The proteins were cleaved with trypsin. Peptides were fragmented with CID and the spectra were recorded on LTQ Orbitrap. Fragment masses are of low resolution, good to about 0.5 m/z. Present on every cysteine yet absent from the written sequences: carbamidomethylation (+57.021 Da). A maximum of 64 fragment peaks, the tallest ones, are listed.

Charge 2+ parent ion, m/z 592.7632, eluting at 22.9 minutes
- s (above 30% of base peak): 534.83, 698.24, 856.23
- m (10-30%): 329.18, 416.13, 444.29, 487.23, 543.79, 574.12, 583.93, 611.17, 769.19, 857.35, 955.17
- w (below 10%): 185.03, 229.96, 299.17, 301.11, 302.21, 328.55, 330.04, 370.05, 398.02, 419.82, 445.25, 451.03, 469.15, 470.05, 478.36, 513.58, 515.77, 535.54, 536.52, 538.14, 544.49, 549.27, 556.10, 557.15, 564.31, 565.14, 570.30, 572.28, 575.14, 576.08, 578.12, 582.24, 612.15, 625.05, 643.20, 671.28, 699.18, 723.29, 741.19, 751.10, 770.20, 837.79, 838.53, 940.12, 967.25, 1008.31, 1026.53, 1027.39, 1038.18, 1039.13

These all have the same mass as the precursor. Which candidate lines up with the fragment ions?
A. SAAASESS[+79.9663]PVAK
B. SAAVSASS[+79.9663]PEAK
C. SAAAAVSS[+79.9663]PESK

Option B: SAAVSASS[+79.9663]PEAK.

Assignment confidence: 99%
Marked peaks:
  229.96 b3
  301.11 a4
  329.18 b4
  398.02 b5-H2O
  416.13 b5
  444.29 y4
  445.25 y4+i
  469.15 b6-H2O
  470.05 b6-H2O+i
  487.23 b6
  513.58 y10^2
  543.79 parent-H3PO4^2
  549.27 y11^2
  556.10 b7-H2O
  557.15 b7-H2O+i
  574.12 b7
  583.93 parent-H2O^2
  611.17 y5
  612.15 y5+i
  643.20 b8-H3PO4
  671.28 y7-H3PO4
  698.24 y6
  699.18 y6+i
  723.29 b8-H2O
  741.19 b8
  769.19 y7
  770.20 y7+i
  856.23 y8
  955.17 y9
  967.25 b10
  1008.31 y10-H2O
  1026.53 y10
  1038.18 b11
  1039.13 b11+i